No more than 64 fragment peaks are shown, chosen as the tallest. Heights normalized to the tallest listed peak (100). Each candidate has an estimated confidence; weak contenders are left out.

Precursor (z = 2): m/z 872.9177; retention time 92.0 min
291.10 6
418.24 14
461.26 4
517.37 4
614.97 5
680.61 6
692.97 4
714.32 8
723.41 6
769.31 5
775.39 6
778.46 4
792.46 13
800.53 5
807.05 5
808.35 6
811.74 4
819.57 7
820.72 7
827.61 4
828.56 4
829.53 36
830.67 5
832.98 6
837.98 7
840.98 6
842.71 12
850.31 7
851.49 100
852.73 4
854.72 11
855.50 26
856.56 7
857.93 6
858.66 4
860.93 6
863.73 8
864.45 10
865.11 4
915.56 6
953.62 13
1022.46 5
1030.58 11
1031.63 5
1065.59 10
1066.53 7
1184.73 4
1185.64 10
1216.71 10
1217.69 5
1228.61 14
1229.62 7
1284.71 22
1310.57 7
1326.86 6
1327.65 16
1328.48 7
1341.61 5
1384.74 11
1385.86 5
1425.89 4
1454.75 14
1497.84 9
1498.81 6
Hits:
- (+43.01)-TNFRDDC(+57.02)LYVGITK - more likely than not, 75%
Observed mass: 1743.821 Da
Annotation:
  418.24 y(4)
  517.37 y(5)
  680.61 y(6)
  775.39 b(6)-NH3
  792.46 b(6)
  953.62 y(8)
  1065.59 b(8)
  1066.53 b(8) isotope
  1228.61 b(9)
  1229.62 b(9) isotope
  1310.57 b(10)-NH3
  1327.65 b(10)
  1328.48 b(10) isotope
  1384.74 b(11)
  1385.86 b(11) isotope
  1497.84 b(12)
  1498.81 b(12) isotope

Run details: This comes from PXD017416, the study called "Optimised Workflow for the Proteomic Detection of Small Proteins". Taxonomy: Bacillus subtilis subsp. subtilis str. 168. The digest was prepared with trypsin. Fragmentation type: CID. The fragment scans are low resolution (about ±0.5 m/z).